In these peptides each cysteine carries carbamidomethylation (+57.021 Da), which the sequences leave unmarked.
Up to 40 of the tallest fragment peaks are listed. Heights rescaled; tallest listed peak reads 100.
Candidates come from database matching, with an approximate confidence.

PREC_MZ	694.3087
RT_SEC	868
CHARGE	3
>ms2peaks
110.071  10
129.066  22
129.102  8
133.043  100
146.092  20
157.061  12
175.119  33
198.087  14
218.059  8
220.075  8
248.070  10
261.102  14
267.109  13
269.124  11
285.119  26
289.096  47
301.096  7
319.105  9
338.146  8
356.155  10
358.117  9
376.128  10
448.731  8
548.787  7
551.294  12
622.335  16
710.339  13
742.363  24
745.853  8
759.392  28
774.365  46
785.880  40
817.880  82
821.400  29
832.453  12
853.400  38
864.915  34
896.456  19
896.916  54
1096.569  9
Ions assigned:
mz,ion
175.119,y1
551.294,y4
622.335,y5
759.392,y6
896.456,y7
448.731,y7++
1096.569,y9
548.787,y9++
710.339,y11++
745.853,y12++
774.365,y13++
817.880,y14++
853.400,y15++
896.916,y16++
129.066,b2
289.096,b3
376.128,b4
742.363,y6-NH3
832.453,y7-CH4SO
785.880,y14-CH4SO++
821.400,y15-CH4SO++
864.915,y16-CH4SO++
358.117,b4-H2O
261.102,a3
218.059,GC internal
220.075,CS-CO internal
248.070,CS internal
301.096,CSA-H2O internal
319.105,CSA internal
110.071,imm H
133.043,imm C(cam)
Interpretation: AGCSASGACYSLHHATM(ox)KR, 0.99
Molecular formula: C83H133N29O28S3 | Calculated monoisotopic mass: 2079.9037 Da | Precursor mass error: +0.3 ppm | Observed mass: 2079.904 Da

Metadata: Source organism: Homo sapiens. Experimental condition: material: urine; clinical group: healthy; extract: protein fraction (ultrafiltration retentate, digested); fraction: fraction 7-9; method: LC-MS/MS, Q Exactive. The fragmentation method was HCD.